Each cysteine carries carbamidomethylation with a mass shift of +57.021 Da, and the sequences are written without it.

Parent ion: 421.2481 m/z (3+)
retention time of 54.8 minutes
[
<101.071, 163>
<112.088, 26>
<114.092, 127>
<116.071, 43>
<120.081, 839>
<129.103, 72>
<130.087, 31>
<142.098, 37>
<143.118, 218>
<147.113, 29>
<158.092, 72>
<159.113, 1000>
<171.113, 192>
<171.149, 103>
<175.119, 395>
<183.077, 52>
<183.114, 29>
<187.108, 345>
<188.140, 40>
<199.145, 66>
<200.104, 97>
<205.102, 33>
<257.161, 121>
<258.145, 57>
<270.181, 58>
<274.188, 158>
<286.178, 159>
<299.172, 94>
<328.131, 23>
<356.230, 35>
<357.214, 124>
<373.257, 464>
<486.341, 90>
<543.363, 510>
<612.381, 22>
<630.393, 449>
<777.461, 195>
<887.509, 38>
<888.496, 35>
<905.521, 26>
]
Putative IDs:
  SVVAQFSGIVVR (confidence 99%)
Modifications: none; Chemical formula: C57H96N16O16; Monoisotopic mass: 1260.7190 Da; Precursor error: +2.7 ppm; Share of listed intensity explained: 92%; Measured neutral mass: 1260.722 Da; Stretches of unproven order: S1-V2
Fragment ions: 159.11 -> a2 | 120.08 -> F immonium | 543.36 -> y5 | 373.26 -> y3 | 630.39 -> y6 | 175.12 -> y1 | 187.11 -> b2 | 143.12 -> int VA-CO | 777.46 -> y7 | 171.11 -> int VA | 101.07 -> Q immonium | 286.18 -> b3 | 274.19 -> y2 | 357.21 -> b4 | 257.16 -> y2-NH3 | 171.15 -> int VV-CO | 200.10 -> int AQ | 299.17 -> int VAQ | 486.34 -> y4 | 158.09 -> y1-NH3 | 199.15 -> int VV | 270.18 -> int VVA | 258.15 -> int SGI | 887.51 -> y8-H2O | 888.50 -> y8-NH3 | 356.23 -> y3-NH3 | 905.52 -> y8 | 112.09 -> R-NH3 immonium | 612.38 -> y6-H2O

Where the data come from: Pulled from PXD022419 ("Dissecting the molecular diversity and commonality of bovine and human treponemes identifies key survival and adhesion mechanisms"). Conditions of this sample: material: cell pellet. enzyme=trypsin. MS used: Q Exactive.